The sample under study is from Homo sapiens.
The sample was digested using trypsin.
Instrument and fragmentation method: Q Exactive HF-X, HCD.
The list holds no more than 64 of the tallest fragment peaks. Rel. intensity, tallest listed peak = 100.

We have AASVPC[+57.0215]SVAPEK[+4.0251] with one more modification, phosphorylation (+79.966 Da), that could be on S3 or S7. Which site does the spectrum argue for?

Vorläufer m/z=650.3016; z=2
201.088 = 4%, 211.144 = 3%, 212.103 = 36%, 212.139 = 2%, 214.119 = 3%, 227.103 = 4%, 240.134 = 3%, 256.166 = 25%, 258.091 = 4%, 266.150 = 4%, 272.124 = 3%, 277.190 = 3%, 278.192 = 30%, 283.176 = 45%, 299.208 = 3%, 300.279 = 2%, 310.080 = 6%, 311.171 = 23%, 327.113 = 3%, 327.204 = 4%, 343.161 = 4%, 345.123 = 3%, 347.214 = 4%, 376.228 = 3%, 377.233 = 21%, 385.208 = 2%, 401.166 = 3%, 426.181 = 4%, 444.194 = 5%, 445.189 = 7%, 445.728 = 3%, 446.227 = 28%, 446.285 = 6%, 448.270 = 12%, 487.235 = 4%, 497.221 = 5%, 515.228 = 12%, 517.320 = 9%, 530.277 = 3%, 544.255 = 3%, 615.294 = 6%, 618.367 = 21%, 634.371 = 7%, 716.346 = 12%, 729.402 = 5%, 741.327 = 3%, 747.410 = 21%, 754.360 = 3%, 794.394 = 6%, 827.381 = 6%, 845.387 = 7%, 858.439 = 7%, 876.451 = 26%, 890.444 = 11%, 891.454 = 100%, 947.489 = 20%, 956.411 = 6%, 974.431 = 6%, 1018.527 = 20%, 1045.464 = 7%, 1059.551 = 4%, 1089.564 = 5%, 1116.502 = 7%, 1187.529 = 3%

The ions y8 2+ at 446.227, y6 at 634.371 and y8 at 891.454 fit S3 and not S7. Modification site S3, peptide AAS[+79.9663]VPC[+57.0215]SVAPEK[+4.0251].

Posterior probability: 0.99
What each peak is:
212.103,b3-H3PO4
310.080,b3
311.171,b4-H3PO4
327.113,int(PC[+57.0215]S-H2O)
345.123,int(PC[+57.0215]S)
377.233,y3
444.194,int(VPC[+57.0215]S)
446.227,y8 2+
448.270,y4
515.228,int(PC[+57.0215]SVA)
530.277,y10-H3PO4 2+
634.371,y6
754.360,b8-H3PO4
794.394,y7
891.454,y8
1059.551,y10-H3PO4